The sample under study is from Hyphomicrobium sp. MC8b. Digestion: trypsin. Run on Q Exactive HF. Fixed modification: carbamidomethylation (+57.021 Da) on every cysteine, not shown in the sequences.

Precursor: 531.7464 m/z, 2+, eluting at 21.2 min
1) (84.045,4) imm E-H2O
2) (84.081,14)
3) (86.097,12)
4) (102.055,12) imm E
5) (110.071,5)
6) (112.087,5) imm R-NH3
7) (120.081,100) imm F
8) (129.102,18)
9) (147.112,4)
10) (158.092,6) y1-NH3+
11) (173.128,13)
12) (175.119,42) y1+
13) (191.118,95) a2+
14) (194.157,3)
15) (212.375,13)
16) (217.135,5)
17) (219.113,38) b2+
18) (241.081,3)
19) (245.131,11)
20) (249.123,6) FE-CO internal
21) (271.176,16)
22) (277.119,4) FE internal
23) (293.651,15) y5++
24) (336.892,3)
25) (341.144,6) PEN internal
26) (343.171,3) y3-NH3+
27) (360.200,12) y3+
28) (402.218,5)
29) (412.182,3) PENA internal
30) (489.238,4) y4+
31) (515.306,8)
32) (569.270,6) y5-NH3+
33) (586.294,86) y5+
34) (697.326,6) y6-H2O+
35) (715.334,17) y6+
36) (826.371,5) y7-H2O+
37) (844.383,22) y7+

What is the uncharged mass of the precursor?
The calculation (m/z − 1.00728) × 2 returns 1061.478 Da.

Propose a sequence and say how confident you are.
AFEEPENAR (confident)

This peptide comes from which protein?
Citrate lyase subunit beta / citryl-CoA lyase (SAMN04488557_3281, A0A1I7NSU5, Hyphomicrobium facile), residues 251 to 259.

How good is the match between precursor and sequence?
theoretical_mz=531.7462; error=+0.4 ppm.

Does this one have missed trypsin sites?
No, none.